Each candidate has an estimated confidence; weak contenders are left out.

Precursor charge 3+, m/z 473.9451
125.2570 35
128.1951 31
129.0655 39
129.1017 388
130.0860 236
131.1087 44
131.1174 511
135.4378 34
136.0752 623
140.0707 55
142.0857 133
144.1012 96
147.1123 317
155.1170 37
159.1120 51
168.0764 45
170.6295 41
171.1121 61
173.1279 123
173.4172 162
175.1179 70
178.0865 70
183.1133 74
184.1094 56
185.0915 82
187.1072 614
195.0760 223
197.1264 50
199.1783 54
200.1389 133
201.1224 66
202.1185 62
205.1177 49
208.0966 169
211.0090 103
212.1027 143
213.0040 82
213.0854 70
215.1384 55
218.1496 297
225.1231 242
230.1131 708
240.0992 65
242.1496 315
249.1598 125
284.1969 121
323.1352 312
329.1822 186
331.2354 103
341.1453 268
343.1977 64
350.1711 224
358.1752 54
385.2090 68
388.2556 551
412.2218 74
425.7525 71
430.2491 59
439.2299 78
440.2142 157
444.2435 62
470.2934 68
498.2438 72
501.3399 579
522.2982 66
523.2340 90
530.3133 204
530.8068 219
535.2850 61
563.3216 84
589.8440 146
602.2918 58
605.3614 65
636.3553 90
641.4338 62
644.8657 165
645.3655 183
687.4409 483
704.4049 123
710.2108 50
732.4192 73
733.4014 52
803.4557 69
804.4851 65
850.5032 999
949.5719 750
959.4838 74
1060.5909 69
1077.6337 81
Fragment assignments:
m/z 147.1123: y1
m/z 218.1496: y2
m/z 331.2354: y3
m/z 388.2556: y4
m/z 501.3399: y5
m/z 687.4409: y6
m/z 850.5032: y7
m/z 425.7525: y7^2
m/z 949.5719: y8
m/z 1077.6337: y9
m/z 589.8440: y10^2
m/z 242.1496: b2
m/z 343.1977: b3
m/z 129.1017: y1-18
m/z 130.0860: y1-17
m/z 200.1389: y2-18
m/z 201.1224: y2-17
m/z 530.8068: y9-17^2
m/z 644.8657: y11-18^2
m/z 645.3655: y11-17^2
m/z 225.1231: b2-17
m/z 171.1121: int LG
m/z 202.1185: int QT-28
m/z 212.1027: int QT-18
m/z 230.1131: int QT
m/z 284.1969: int LGL
m/z 329.1822: int TQV
m/z 350.1711: int YK[Carboxymethyl]
m/z 358.1752: int QTQ
m/z 136.0752: imm(Y)
Leading candidate: LQTQVYK[Carboxymethyl]LGLAK - 0.75
Neutral mass: 1418.813 Da

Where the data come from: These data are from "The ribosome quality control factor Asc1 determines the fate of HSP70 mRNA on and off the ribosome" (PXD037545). The biological source of the sample is Saccharomyces cerevisiae. Recorded for this sample: strain: BY4741; material: cell lysate; genotype: Asc1-3xFLAG tagged; treatment: heat shock 42°C; time: 1 h; medium: YPD; extract: anti-FLAG immunoprecipitation. Proteolytic enzyme: trypsin. Data were collected on Orbitrap Fusion.